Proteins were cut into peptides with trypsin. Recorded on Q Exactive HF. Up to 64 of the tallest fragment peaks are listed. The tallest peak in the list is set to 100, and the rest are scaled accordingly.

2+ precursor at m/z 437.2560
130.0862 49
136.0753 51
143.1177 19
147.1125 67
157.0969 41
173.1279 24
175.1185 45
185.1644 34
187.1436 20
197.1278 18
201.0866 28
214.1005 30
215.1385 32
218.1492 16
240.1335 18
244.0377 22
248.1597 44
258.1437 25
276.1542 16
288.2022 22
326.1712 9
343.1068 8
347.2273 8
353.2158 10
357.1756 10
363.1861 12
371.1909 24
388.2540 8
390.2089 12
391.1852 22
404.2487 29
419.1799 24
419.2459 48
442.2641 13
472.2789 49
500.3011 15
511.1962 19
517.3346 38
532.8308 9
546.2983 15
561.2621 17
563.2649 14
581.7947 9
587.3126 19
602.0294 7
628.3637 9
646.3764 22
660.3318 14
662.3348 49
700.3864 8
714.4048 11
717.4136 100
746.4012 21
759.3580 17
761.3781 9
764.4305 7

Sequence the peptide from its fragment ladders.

The precursor's neutral mass is 872.497 Da, given m/z 437.2560 and charge 2+.

y series read C-terminus first; origin at water plus a proton (19.018):
y1 147.1125: +128.0947 = K
y2 248.1597: +101.0472 = T
y3 347.2273: +99.0676 = V
y4 404.2487: +57.0214 = G
y5 517.3346: +113.0859 = L/I
y6 646.3764: +129.0418 = E
y7 717.4136: +71.0372 = A
Spacing between the final y ion and MH+: 156.09 = a mass that would fit R, or G + V

b series, N-terminal end first, starting from the mass of a proton (1.007):
b? 157.0969: +156.0896 = a mass that would fit R, or G + V
b? 357.1756: +200.0787 = a mass that would fit A + E, or C + P

Sequence with mass gaps: [gap 156.0896]AELGVTK. Any L could be I.

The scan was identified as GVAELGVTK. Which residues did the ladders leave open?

Gap 156.0896 -> GV (156.090)
The peptide's calculated mass is 872.497 Da.

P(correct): 99%
Matched peaks: 130.0862 y_1-NH3; 147.1125 y_1; 157.0969 b_2; 240.1335 int(GVT-H2O); 248.1597 y_2; 258.1437 int(GVT); 347.2273 y_3; 357.1756 b_4; 371.1909 int(AELG); 404.2487 y_4; 517.3346 y_5; 628.3637 y_6-H2O; 646.3764 y_6; 700.3864 y_7-NH3; 717.4136 y_7